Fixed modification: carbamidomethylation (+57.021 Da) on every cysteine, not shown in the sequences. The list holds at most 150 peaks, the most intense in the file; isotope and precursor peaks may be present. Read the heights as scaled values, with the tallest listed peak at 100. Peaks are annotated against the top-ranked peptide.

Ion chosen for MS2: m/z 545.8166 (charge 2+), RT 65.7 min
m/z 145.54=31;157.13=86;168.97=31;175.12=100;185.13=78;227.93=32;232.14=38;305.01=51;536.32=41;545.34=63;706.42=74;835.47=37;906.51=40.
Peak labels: 175.12 is y1, 157.13 is a2, 185.13 is b2, 706.42 is y6, 536.32 is y4, 906.51 is y8, 835.47 is y7
Peptide matches:
* LAAEGILFTR (99%)
Theoretical neutral mass: 1089.6182 Da; Intensity explained: 65%

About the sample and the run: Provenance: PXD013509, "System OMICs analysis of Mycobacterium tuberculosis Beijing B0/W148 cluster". Source species: Mycobacterium tuberculosis. Conditions of this sample: material: cells; medium: Middlebrook 7H9 with OADC; extract: whole-cell lysate, in-gel trypsin digest. Proteolysis: trypsin. The instrument in this experiment was Q Exactive.